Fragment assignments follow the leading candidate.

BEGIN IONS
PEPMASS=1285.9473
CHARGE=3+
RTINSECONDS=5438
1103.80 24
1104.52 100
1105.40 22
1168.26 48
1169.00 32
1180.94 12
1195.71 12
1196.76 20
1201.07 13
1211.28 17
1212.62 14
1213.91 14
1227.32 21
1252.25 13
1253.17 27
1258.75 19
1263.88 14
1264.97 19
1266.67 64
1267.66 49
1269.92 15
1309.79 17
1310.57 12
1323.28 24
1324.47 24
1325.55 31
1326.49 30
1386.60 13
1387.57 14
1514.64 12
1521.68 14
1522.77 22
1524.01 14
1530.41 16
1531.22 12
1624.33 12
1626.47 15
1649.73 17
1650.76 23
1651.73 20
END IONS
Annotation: y19++ at 1103.80, y20++ at 1168.26, y23++ at 1323.28, b11 at 1325.55, b11 M+1 at 1326.49, y12 at 1386.60, y24++ at 1387.57, b13 at 1521.68, b26-H2O++ at 1522.77, b14 at 1649.73
Suggested sequence: QLETVRELLENPVQPINDMSYFGC(+57.02)LDSVMENSK
P(correct): 60%
Neutral mass: 3854.820 Da

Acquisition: The digestion used trypsin. MS/MS fragmentation: CID. MS2 resolution: low (0.5 m/z tolerance).